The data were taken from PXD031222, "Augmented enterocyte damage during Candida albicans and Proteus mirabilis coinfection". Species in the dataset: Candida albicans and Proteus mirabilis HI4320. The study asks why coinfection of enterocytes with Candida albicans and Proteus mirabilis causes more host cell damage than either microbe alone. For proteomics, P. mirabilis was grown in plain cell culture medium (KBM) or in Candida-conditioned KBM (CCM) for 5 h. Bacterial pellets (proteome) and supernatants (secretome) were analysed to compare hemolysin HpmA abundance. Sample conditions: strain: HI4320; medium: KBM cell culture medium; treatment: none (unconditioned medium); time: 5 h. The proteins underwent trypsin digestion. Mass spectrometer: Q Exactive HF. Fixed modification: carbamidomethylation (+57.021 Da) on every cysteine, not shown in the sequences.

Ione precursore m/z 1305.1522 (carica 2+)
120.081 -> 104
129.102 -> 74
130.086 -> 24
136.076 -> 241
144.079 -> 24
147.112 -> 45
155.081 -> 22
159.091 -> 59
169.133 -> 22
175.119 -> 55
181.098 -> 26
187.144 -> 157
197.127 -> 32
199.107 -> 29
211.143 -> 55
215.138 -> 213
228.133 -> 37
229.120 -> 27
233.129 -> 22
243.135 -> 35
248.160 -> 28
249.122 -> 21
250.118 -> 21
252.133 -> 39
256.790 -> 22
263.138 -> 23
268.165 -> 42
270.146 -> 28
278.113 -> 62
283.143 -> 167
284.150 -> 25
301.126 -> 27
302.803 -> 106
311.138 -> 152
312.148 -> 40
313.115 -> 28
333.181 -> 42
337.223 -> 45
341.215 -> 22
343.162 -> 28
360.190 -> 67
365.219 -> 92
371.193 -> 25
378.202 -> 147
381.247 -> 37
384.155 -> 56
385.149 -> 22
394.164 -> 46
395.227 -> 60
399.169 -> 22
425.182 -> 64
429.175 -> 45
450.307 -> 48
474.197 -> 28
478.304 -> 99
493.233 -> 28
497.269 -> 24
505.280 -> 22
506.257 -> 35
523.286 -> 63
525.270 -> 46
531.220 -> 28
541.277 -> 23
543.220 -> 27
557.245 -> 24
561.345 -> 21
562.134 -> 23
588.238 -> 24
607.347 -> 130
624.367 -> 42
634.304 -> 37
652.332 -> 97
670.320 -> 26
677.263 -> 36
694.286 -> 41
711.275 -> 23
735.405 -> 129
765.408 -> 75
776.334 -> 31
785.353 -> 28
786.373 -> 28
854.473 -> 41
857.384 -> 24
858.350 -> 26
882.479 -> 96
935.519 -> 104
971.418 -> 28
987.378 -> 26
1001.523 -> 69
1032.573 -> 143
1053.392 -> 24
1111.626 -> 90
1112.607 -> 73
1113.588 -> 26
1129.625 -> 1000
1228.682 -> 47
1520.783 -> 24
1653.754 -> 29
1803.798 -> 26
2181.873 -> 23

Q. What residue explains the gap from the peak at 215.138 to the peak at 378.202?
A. The observed gap, 163.064, agrees with the residue mass of tyrosine (Y), 163.063.

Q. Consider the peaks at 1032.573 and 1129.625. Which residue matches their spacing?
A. It works out to 97.052, which fits proline (P) (residue mass 97.053).

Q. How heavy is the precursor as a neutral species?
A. With 1.00728 as the proton mass, (m/z − 1.00728) × 2 = 2608.290 Da.

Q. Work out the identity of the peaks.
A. 147.112 (y1 +K), 248.160 (y2 +T), 395.227 (y3 +F), 523.286 (y4 +Q), 652.332 (y5 +E), 765.408 (y6 +L), 935.519 (y8 +GL), 1032.573 (y9 +P), 1129.625 (y10 +P), 1228.682 (y11 +V), 1520.783 (y13 +EY), 215.138 (b2 +TI), 378.202 (b3 +Y), 525.270 (b4 +F), 129.102 (y1-H2O), 130.086 (y1-NH3), 505.280 (y4-H2O), 506.257 (y4-NH3), 1111.626 (y10-H2O), 1112.607 (y10-NH3), 197.127 (b2-H2O), 360.190 (b3-H2O), 670.320 (b5-H2O), 785.353 (b6-NH3), 971.418 (b7-NH3), 187.144 (a2), 155.081 (int(PG)), 243.135 (int(LE)), 249.122 (int(FT)), 250.118 (int(YN-CO)), 252.133 (int(PPG)), 263.138 (int(YV)), 268.165 (int(PGL)), 278.113 (int(YN)), 283.143 (int(YF-CO)), 301.126 (int(NW)), 311.138 (int(YF)), 365.219 (int(PPGL)), 371.193 (int(LEQ)), 381.247 (int(PGLL)), 425.182 (int(FYN)), 478.304 (int(PPGLL)), 531.220 (int(NWTE)), 607.347 (int(PPGLLE)), 120.081 (imm(F)), 136.076 (imm(Y)), 159.091 (imm(W))

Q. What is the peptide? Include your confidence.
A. TIYFYNWTEYVPPGLLEQFTK
Certainty: firm

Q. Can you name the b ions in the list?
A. b2, b3 and b4.

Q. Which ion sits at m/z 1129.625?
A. You are looking at y10 at m/z 1129.625, which corresponds to the last 10 residues (PPGLLEQFTK), charge 1+.

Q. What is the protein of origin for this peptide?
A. Putrescine-binding periplasmic protein (potD, B4EYH9, Proteus mirabilis), residues 27 to 47.